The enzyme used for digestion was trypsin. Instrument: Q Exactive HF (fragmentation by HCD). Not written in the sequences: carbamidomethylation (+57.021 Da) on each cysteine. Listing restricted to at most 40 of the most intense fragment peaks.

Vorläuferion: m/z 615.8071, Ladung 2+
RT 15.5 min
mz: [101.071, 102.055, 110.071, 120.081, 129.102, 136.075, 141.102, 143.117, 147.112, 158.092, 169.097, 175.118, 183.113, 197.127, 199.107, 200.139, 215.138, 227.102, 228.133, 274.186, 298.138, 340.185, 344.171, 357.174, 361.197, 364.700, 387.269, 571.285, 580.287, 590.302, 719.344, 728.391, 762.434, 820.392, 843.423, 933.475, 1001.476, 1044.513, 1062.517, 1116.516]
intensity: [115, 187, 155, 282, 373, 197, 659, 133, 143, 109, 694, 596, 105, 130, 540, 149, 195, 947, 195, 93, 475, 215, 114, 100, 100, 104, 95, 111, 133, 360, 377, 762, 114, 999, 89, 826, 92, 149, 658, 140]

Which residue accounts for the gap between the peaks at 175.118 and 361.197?
For a gap of 186.079, the match is tryptophan (W), with residue mass 186.079.

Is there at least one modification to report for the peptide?
No, nothing to report.

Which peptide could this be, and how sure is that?
* APELTETQWR | 99%

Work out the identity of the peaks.
175.12 y(1); 361.20 y(2); 590.30 y(4); 719.34 y(5); 820.39 y(6); 933.48 y(7); 1062.52 y(8); 580.29 y(9)²⁺; 169.10 b(2); 298.14 b(3); 158.09 y(1)-NH3; 344.17 y(2)-NH3; 1044.51 y(8)-H2O; 571.29 y(9)-H2O²⁺; 141.10 a(2); 197.13 internal LT-H2O; 199.11 internal PE-CO; 215.14 internal LT; 227.10 internal PE; 340.19 internal PEL; 101.07 imm. Q; 102.06 imm. E

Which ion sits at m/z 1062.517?
The peak at m/z 1062.517 is y(8): the last 8 residues (ELTETQWR), charge 1+.